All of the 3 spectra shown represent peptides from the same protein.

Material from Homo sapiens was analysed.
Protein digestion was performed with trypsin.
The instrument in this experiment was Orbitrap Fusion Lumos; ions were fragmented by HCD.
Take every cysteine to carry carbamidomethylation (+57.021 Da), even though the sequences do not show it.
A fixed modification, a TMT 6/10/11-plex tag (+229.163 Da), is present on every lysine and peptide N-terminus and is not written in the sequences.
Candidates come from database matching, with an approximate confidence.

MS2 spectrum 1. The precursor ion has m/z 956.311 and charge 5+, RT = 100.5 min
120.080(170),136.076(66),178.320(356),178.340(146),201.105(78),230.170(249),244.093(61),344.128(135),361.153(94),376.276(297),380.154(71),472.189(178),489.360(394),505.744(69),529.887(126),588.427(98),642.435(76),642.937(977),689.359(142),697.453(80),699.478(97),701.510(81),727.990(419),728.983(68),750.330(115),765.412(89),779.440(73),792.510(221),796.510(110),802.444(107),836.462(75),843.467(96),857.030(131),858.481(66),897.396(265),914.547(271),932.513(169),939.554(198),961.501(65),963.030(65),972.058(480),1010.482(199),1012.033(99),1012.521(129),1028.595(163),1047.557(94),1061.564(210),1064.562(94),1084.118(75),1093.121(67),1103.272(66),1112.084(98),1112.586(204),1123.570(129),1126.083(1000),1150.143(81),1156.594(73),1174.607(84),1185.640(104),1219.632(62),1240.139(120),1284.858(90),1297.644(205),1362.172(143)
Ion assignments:
120.08	imm F
230.17	tag ion
244.09	internal DQ
344.13	internal PMD
376.28	y1
472.19	internal PMDQ
489.36	y2
529.89	y5++
588.43	y3
642.94	y7++
699.48	y8++
701.51	y4
727.99	y9++
750.33	b5
792.51	y10++
796.51	internal PEKLV
857.03	y11++
897.40	b6
914.55	y12++
961.50	b15++
972.06	y13++
1010.48	b7
1012.03	b16++
1028.60	y14++
1061.56	b17++
1084.12	y15-NH3++
1123.57	b8
1126.08	b18++
1150.14	y16++
1174.61	b19++
1240.14	b20++
1284.86	y7
1297.64	b21++
Putative peptide: CSEGSFLLTTFPRPVTVEPMDQLDDEEGLPEKLVIK
Match probability: 99%

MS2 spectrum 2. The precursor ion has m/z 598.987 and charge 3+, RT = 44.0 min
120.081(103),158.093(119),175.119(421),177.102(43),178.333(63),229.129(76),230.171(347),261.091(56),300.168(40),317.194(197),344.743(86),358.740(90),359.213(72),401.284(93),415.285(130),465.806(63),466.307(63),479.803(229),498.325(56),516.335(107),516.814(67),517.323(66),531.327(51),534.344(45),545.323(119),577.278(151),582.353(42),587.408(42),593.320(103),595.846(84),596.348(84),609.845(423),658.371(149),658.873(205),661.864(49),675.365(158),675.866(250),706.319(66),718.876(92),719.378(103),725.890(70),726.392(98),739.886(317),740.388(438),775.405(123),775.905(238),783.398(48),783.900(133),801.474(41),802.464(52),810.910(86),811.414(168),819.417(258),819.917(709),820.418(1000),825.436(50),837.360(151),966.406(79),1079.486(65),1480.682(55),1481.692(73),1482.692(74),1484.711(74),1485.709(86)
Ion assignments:
158.09	y1-NH3
175.12	y1
229.13	y2-NH3
230.17	tag ion
300.17	y3-NH3
317.19	y3
358.74	b2++
359.21	b1
415.29	b3++
479.80	b4++
545.32	b5++
577.28	y5
609.85	b6++
675.37	b7++
675.87	b7++ isotope
706.32	y6
718.88	y10++
719.38	y10++ isotope
739.89	b8++
740.39	b8++ isotope
775.41	b9++
837.36	y7
966.41	y8
1079.49	y9
Putative peptide: EKLEMEMEAAR
Match probability: 99%

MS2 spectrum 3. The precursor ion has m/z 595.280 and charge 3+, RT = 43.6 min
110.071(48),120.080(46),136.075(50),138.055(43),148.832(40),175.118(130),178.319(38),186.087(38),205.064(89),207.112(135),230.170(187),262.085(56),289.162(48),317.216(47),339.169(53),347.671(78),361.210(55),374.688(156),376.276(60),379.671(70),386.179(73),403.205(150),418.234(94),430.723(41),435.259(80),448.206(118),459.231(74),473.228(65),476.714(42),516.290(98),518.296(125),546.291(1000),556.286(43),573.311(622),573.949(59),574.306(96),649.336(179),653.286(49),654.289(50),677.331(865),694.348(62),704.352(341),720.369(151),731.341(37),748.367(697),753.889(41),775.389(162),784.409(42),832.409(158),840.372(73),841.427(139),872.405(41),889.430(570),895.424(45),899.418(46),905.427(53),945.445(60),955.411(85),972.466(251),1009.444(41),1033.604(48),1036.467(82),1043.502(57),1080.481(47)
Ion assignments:
175.12	y1
186.09	internal GQ
205.06	internal M[+15.9949]G
230.17	tag ion
262.09	internal M[+15.9949]GG
289.16	y2
361.21	b1
386.18	y3-NH3
403.21	y3
418.23	b2
516.29	y4
518.30	a3
546.29	b3
556.29	y5-NH3
573.31	y5
573.95	precursor-CH4SO+++
649.34	a4
677.33	b4
704.35	y6
720.37	a5
731.34	b5-NH3
748.37	b5
775.39	y7
832.41	y8
872.41	y9-NH3
889.43	y9
945.45	b8-CH4SO
972.47	y10-CH4SO
1009.44	b8
1036.47	y10
1043.50	y11-CH4SO
1080.48	b9
Putative peptide: MGQMAM[+15.9949]GGAMGINNR
Match probability: 99%

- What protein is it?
  Non-POU domain-containing octamer-binding protein (NONO, Q15233).

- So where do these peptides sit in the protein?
  CSEGSFLLTTFPRPVTVEPMDQLDDEEGLPEKLVIK (208-243), EKLEMEMEAAR (294-304), MGQMAMGGAMGINNR (384-398).

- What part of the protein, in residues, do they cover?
  13% of the sequence (62 out of 471 residues).